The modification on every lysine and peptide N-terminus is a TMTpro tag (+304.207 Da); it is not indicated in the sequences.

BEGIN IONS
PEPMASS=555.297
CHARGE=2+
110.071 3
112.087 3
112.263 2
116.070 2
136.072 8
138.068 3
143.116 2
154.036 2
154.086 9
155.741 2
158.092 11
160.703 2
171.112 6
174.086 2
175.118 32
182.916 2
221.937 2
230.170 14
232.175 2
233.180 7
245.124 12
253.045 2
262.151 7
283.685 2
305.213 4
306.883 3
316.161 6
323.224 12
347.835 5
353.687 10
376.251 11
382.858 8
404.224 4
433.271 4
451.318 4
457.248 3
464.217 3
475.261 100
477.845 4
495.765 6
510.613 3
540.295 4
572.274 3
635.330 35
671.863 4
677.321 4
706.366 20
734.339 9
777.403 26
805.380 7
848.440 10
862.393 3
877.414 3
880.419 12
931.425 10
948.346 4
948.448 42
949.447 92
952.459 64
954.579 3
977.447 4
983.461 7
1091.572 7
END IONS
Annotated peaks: y1 (175.118), y2 (262.151), y4 (404.224), y5 (475.261), y7 (677.321), y8 (734.339), b1 (376.251), b2 (433.271), b4 (635.330), b5 (706.366), b6 (777.403), b7 (848.440), y1-17 (158.092), y2-17 (245.124), y3-17 (316.161), y5-18 (457.248), y6-18 (572.274), R-17 immonium (112.087), whole tag (305.213)
Likeliest peptide: AGSDAAASR
P(correct): 0.99
PTMs: only the fixed ones
Elemental formula: C38[13C]7H77N13[15N]2O17
Intensity explained: 43%
Protein's organism: Mus musculus
Residues whose order the peaks leave open: S3-D4

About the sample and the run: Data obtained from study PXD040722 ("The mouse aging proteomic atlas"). Organism: Mus musculus. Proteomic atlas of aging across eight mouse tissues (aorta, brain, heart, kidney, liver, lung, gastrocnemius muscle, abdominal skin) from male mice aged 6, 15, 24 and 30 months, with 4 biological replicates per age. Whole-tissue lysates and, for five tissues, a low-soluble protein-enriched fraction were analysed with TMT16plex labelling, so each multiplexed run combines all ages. The sample: strain: C57BL/6J; genotype: wild type; mixed in run: ages 6, 15, 24 and 30 months. The protein sample was treated with trypsin for digestion. What were the spectra measured on? Orbitrap Fusion Lumos.